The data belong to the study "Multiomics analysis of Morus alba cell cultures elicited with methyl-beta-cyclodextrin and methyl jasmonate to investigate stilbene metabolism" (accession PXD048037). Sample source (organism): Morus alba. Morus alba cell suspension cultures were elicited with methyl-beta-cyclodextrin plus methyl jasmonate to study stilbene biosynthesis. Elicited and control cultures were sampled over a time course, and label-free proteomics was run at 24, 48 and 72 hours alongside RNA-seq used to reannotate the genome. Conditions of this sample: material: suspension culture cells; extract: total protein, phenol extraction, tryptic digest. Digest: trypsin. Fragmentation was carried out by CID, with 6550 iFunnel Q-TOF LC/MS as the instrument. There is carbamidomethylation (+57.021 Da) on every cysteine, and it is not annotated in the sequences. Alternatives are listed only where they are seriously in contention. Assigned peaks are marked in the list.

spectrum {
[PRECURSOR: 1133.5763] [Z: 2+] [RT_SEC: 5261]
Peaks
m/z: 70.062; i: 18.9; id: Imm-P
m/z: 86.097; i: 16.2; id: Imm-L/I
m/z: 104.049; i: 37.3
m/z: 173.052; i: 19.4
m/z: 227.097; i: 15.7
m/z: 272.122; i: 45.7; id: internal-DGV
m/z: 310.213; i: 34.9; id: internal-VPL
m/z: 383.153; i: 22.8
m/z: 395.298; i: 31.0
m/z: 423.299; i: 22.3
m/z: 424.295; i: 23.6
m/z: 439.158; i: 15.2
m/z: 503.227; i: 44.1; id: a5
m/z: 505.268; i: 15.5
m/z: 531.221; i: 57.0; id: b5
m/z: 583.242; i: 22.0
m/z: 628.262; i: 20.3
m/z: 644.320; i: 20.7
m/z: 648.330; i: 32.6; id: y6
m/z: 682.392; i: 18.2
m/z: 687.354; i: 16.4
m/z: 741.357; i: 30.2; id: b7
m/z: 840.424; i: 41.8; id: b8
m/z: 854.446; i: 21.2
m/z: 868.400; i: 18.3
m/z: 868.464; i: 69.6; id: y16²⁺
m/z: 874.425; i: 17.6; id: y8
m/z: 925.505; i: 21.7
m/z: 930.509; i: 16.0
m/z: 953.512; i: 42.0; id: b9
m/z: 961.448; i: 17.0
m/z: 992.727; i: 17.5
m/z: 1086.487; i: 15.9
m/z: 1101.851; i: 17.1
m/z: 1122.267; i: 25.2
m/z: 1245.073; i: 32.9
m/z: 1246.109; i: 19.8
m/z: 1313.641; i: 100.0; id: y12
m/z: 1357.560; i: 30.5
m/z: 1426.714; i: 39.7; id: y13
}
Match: MQDGVPLVIPEVNPEAMEGIK 90%
Modifications: none; Molecular formula: C99H164N24O32S2; Calculated monoisotopic mass: 2265.1385 Da; Precursor error: -0.2 ppm; Intensity explained: 52%; Bonds covered: 6 of 20; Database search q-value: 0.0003; Source protein: aspartate-semialdehyde dehydrogenase (L484_005522, W9R0S2); Precursor neutral mass: 2265.138 Da; Order taken from the database: M1-V5, P6-L7, P10-N13, P14-E15, A16-K21